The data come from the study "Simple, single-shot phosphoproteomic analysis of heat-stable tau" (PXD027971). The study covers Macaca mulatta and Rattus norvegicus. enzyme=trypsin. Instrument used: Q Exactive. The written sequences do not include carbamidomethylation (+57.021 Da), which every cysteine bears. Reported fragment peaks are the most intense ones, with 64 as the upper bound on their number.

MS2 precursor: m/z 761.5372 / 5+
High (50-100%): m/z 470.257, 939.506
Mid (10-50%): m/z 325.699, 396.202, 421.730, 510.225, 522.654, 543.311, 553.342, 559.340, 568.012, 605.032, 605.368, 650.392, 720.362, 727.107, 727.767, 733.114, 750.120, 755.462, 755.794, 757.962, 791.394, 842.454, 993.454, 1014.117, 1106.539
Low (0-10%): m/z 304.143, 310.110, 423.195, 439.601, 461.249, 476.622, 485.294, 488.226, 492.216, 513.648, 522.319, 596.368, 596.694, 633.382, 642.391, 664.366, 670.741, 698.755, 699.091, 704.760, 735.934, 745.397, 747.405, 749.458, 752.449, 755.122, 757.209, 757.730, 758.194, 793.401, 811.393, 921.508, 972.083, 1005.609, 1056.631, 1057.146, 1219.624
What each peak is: y5 543.31, y7 +TT 745.40, y8 +P 842.45, y8(2+) 421.73, y9 +P 939.51, y9(2+) 470.26, y34(5+) 750.12, b3 +GHD 310.11, b4 +L 423.20, b5 +S 510.23, b6(2+) +P 304.14, b7 +L 720.36, b8 +A 791.39, b8(2+) 396.20, b10 +SD 993.45, b11 +I 1106.54, b12 +L 1219.62, y9-H2O(2+) 461.25, b5-H2O 492.22, b10-H2O(2+) 488.23
Possible identities:
#1 GHDLSPLASDILTNTS[Phospho]GS[Phospho]MDEGDDYLPPTTPAVEK (prob. 0.20)
#2 GHDLSPLASDILTNT[Phospho]S[Phospho]GSMDEGDDYLPPTTPAVEK (prob. 0.10)
#3 GHDLSPLASDILTNT[Phospho]SGS[Phospho]MDEGDDYLPPTTPAVEK (prob. 0.10)
#4 GHDLSPLASDILT[Phospho]NTS[Phospho]GSMDEGDDYLPPTTPAVEK (prob. 0.10)
Localization is not certain.
Neutral mass: 3802.650 Da